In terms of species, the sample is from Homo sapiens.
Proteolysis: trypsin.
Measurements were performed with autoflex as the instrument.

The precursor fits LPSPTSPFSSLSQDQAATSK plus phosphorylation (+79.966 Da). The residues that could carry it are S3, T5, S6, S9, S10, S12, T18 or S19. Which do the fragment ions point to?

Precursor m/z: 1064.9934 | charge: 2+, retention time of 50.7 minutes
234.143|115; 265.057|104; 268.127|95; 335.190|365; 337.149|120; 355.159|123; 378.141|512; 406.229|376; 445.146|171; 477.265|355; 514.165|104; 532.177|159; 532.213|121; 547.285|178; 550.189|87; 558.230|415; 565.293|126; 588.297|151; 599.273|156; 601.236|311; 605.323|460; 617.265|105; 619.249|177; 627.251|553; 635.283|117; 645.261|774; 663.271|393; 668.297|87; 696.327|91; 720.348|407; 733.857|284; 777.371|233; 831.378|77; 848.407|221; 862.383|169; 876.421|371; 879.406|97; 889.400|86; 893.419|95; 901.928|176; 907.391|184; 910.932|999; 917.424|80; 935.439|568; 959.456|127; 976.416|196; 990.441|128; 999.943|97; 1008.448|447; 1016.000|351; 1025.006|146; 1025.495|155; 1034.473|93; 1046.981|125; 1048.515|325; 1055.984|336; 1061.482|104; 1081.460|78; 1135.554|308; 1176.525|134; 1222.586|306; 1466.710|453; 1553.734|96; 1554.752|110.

The answer is S3, corresponding to LPS(+79.97)PTSPFSSLSQDQAATSK. b3 at 378.141 and y17^2 at 876.421 can be matched with the modification on S3, but not with it on T5. b3 at 378.141, y15^2 at 777.371 and y17^2 at 876.421 will fit S3 but will not fit S6. Ion evidence (b3 at 378.141, b6 at 663.271 and y14 at 1466.710) fits S3, not S9.

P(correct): 99%
Ions assigned: y2 at 234.143, int(PS(+79.97)) at 265.057, y3 at 335.190, b3 at 378.141, y4 at 406.229, y5 at 477.265, int(PS(+79.97)PTS) at 550.189, b5-18 at 558.230, b6-98 at 565.293, y6-17 at 588.297, y6 at 605.323, b6-18 at 645.261, b6 at 663.271, y7 at 720.348, y14^2 at 733.857, y15^2 at 777.371, y8-17 at 831.378, y8 at 848.407, y17^2 at 876.421, b8 at 907.391, y18-98^2 at 910.932, y9-18 at 917.424, y9 at 935.439, y19-98^2 at 959.456, b9-18 at 976.416, y19-17^2 at 999.943, y19^2 at 1008.448, p-98^2 at 1016.000, y10 at 1048.515, p-18^2 at 1055.984, b10 at 1081.460, y11 at 1135.554, b11-18 at 1176.525, y12 at 1222.586, y14 at 1466.710, y15 at 1553.734